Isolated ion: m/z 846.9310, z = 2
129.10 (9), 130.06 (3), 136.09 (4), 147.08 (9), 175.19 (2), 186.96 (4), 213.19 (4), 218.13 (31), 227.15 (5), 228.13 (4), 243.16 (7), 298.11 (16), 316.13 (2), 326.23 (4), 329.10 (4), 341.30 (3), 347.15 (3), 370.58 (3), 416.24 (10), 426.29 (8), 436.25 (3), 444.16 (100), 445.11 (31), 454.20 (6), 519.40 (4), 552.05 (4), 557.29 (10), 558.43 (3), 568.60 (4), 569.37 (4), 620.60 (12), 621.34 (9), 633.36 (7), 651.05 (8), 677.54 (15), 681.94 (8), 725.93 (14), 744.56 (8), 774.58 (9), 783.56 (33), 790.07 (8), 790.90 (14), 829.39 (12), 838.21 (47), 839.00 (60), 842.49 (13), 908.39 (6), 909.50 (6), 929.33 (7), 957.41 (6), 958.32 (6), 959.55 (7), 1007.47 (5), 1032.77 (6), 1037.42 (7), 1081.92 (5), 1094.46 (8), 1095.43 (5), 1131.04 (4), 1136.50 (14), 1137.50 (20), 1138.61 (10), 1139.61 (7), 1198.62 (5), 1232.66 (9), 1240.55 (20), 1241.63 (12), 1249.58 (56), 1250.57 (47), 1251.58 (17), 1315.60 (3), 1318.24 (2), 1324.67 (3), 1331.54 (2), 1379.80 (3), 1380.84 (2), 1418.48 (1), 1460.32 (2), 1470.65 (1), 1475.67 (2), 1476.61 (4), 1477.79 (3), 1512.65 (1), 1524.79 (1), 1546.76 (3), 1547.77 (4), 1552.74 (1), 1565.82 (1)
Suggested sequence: IEANGNHTAEVIPEAK
Confidence in the match: confident, 99%
Runners-up: nothing close
Error: -0.2 ppm
Matched intensity: 49%
Backbone bonds with an ion: 12 of 15
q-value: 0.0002
Protein: Ankyrin-3 (Ank3, G5E8K5)
Position in protein: 1832-1847
Organism: Mus musculus
Precursor neutral mass: 1691.847 Da
Fragment matches: 129.10 -> y(1)-18; 147.08 -> y(1); 218.13 -> y(2); 243.16 -> b(2); 329.10 -> y(3)-18; 347.15 -> y(3); 426.29 -> y(4)-18; 444.16 -> y(4); 445.11 -> y(4) 13C; 557.29 -> y(5); 558.43 -> y(5) 13C; 633.36 -> y(12)^2; 725.93 -> y(14)^2; 838.21 -> p-18^2; 908.39 -> b(9); 957.41 -> y(9); 1037.42 -> b(10); 1094.46 -> y(10); 1095.43 -> y(10) 13C; 1136.50 -> b(11); 1232.66 -> b(12)-17; 1249.58 -> b(12); 1250.57 -> b(12) 13C; 1379.80 -> y(13); 1380.84 -> y(13) 13C; 1475.67 -> b(14); 1546.76 -> b(15)

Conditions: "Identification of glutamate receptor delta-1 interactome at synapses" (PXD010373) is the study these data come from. Organism(s): Mus musculus. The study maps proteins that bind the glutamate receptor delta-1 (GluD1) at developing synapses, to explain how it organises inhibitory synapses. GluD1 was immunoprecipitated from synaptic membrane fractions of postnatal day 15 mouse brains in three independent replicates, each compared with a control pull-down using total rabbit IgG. Sample conditions: strain: Swiss; material: brain synaptic membrane fraction; time: postnatal day 15; extract: immunoprecipitation, on-bead tryptic digest. Proteins were proteolysed with trypsin. These are HCD spectra acquired on Orbitrap Fusion Lumos. Expect fragment mass errors of up to 0.5 m/z.